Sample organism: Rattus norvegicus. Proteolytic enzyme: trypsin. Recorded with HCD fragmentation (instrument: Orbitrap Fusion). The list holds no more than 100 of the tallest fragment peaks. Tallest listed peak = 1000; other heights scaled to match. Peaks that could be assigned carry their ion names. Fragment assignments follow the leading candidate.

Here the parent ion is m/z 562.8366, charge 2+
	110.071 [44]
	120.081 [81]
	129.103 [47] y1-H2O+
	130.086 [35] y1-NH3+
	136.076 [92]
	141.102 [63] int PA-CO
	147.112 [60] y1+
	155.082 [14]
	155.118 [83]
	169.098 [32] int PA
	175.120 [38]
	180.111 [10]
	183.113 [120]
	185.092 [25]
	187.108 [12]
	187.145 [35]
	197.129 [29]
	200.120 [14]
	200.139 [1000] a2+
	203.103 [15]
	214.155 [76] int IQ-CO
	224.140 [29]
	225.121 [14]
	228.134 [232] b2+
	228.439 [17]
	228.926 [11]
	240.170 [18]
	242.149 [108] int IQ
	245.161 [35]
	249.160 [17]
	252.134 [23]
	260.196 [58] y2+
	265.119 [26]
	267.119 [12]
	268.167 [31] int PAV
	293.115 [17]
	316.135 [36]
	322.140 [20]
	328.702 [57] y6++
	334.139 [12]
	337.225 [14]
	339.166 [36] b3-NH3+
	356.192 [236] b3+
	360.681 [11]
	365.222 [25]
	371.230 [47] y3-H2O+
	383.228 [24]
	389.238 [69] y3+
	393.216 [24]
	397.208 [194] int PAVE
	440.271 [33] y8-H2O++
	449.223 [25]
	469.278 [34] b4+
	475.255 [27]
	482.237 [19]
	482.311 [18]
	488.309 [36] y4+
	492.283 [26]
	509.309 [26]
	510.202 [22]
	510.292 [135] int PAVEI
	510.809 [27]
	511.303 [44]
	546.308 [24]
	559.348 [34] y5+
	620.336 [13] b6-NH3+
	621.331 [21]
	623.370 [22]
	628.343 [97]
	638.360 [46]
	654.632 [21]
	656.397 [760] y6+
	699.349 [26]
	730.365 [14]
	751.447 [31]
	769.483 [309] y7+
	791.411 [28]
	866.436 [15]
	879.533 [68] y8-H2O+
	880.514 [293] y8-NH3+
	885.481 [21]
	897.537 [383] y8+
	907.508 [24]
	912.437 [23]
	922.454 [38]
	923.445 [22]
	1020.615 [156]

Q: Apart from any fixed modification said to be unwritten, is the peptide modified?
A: None to report.

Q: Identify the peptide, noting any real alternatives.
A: NIQLPAVEIK
Confidence: confident, 99%

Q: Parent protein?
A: Fibroblast activation protein (Fap, A0A9K3Y732), residues 500 to 509.

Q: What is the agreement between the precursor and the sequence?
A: Referenced to the computed m/z of 562.8373, the error is -1.3 ppm.

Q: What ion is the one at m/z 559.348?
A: The peak at m/z 559.348 is assigned to y5+, which represents the last 5 residues (AVEIK), charge 1+.